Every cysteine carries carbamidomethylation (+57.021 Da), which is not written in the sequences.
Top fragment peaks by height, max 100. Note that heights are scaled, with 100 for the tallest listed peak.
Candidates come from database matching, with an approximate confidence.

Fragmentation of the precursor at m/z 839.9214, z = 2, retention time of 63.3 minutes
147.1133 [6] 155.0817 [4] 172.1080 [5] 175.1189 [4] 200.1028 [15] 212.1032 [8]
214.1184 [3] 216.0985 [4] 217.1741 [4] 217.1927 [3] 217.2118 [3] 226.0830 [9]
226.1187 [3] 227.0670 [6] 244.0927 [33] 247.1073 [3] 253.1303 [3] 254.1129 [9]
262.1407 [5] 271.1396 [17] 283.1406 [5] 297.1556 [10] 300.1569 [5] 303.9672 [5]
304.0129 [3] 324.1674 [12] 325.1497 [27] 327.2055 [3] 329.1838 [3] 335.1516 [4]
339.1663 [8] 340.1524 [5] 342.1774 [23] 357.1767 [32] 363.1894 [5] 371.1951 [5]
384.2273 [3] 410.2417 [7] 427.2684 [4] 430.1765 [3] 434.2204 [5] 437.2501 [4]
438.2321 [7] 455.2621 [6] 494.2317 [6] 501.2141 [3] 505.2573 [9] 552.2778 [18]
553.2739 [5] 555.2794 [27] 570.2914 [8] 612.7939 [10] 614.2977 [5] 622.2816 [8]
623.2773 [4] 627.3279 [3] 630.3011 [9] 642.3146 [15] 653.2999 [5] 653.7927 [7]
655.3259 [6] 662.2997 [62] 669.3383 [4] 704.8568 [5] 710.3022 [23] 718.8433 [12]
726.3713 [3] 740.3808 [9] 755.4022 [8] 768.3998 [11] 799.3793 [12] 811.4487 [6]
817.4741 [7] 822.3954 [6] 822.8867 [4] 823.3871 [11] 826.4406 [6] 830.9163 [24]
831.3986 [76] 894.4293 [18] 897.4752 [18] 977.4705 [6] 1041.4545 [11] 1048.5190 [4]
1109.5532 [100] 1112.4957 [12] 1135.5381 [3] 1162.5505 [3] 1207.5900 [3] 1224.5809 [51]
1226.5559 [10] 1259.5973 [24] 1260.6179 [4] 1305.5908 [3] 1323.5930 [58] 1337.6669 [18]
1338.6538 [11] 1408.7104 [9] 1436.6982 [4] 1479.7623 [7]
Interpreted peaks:
a2: 172.1080
y1: 175.1189
b2: 200.1028
int. AAA: 214.1184
b3-H2O: 253.1303
b3-NH3: 254.1129
b3: 271.1396
int. AID: 300.1569
b4-H2O: 324.1674
b4-NH3: 325.1497
int. AAAI: 327.2055
y2: 335.1516
b4: 342.1774
int. AAID: 371.1951
a5: 427.2684
y3: 434.2204
b5-H2O: 437.2501
b5-NH3: 438.2321
b5: 455.2621
y4: 505.2573
b6-H2O: 552.2778
y10^2: 555.2794
b6: 570.2914
y11^2: 612.7939
y5: 642.3146
y12^2: 669.3383
y13^2: 704.8568
y14^2: 740.3808
y6: 755.4022
y7: 826.4406
precursor-H2O^2: 830.9163
precursor-NH3^2: 831.3986
y8: 897.4752
y10: 1109.5532
y11: 1224.5809
y12: 1337.6669
y13: 1408.7104
y14: 1479.7623
Top candidate: QAAAIDPDAALHAVCR
Estimated confidence: high, 99%
Modified residues: only the fixed ones | Source protein: Superoxide dismutase [Cu-Zn] (SOD3, A0AAA9TFG3) | Residues: 108-123 | Species: Bos taurus | Observed mass: 1677.828 Da | Order taken from the database: Q1-A2, P7-D8

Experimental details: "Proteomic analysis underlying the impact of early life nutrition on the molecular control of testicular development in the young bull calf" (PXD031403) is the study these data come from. The material is from Bos taurus. The peptides result from digestion with trypsin. Spectra from Q Exactive, fragmentation method HCD.